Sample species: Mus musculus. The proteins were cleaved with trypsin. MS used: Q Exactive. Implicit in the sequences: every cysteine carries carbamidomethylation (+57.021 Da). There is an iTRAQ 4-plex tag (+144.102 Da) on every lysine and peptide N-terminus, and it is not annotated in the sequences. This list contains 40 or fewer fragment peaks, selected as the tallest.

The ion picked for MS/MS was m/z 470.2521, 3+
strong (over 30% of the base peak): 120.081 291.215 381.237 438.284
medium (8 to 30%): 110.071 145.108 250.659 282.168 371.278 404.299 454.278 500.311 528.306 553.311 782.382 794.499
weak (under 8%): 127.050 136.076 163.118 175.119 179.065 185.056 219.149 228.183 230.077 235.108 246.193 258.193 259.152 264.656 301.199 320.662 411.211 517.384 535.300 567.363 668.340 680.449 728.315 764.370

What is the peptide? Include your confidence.
1) HVFVGGDDFK (0.99)

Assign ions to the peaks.
110.07: Imm-H
120.08: Imm-F
145.11: intact tag
230.08: internal-GGD
264.66: b3^2
282.17: b1
291.22: y1
381.24: b2
438.28: y2
500.31: a3
528.31: b3
535.30: y3-H2O
553.31: y3
668.34: y4
764.37: y6-H2O
782.38: y6

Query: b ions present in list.
b1, b2 and b3.

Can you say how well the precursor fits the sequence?
That is an error of -3.2 ppm, since the calculated m/z is 470.2536.

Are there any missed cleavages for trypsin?
Missed sites: 0.

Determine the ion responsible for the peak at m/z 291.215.
m/z 291.215 is y1: the last residue (K), charge 1+.